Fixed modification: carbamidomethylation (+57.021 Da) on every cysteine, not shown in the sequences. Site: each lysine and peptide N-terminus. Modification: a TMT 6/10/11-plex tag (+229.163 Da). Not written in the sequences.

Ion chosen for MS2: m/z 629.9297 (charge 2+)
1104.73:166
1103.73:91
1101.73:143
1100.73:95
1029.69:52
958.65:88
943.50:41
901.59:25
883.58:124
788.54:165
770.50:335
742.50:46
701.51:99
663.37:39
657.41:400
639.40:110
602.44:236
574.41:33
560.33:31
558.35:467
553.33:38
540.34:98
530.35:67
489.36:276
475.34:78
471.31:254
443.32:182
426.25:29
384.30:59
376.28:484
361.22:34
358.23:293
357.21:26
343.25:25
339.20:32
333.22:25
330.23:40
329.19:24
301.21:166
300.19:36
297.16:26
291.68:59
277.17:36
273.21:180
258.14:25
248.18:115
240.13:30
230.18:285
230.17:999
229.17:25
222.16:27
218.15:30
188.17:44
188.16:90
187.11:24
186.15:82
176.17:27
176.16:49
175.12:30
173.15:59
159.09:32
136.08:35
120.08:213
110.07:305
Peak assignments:
- y1+ +K, 376.28
- y2+ +L, 489.36
- y3+ +L, 602.44
- y4+ +V, 701.51
- y5+ +S, 788.54
- y7+ +GL, 958.65
- b1+ +A, 301.21
- b2+ +G, 358.23
- b3+ +L, 471.31
- b4+ +S, 558.35
- b5+ +V, 657.41
- b6+ +L, 770.50
- b7+ +L, 883.58
- b4-H2O+, 540.34
- b5-H2O+, 639.40
- a1+, 273.21
- a2+, 330.23
- a3+, 443.32
- a4+, 530.35
- a6+, 742.50
- int. SV, 187.11
- int. GLS-H2O, 240.13
- int. GLS, 258.14
- int. LSV, 300.19
- int. GLSV, 357.21
- tag ion, 230.17
First choice: AGLSVLLK, probability 99%
Modifications: only the fixed ones | Calculated mass: 1257.8426 Da | Cleavages seen: 7 of 7 | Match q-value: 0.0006 | Source protein: GPI-anchor transamidase component PIGT (PIGT, Q969N2) | Location: 199-206 | Taxon: Homo sapiens | Observed mass: 1257.845 Da | Order not shown by the fragments: none

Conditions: The origin of the sample is Homo sapiens. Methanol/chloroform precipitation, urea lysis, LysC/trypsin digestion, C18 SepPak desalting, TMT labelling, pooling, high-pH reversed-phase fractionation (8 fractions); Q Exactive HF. Sample details: run type: fraction series; material: cells; fraction: 8. Peptides were generated by digestion with trypsin. Mass spectrometer Q Exactive HF, fragmentation HCD.